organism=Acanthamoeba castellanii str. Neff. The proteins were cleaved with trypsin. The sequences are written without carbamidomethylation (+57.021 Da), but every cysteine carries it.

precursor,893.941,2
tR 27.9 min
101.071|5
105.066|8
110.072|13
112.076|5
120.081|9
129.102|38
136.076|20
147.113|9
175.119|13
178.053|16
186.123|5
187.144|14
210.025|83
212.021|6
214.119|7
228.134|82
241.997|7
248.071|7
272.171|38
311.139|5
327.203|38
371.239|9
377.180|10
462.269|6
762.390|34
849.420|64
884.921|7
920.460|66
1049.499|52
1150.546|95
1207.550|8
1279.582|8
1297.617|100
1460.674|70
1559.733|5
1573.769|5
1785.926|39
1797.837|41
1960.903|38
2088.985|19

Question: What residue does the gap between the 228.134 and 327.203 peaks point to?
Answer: Subtraction gives 99.069, which matches the residue mass of valine (V) (99.068).

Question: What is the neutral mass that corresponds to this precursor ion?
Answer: With 1.00728 as the proton mass, (m/z − 1.00728) × 2 = 1785.867 Da.

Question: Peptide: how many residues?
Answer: 16 residues.

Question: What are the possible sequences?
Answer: INVYFTEASGGNYVPR [confident, 99%]

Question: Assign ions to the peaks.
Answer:
175.119	y1
272.171	y2
371.239	y3
762.390	y7
849.420	y8
920.460	y9
1049.499	y10
1150.546	y11
1297.617	y12
1460.674	y13
228.134	b2
327.203	b3
186.123	internal NV-CO
214.119	internal NV
311.139	internal YF
377.180	internal NVY
120.081	imm F
136.076	imm Y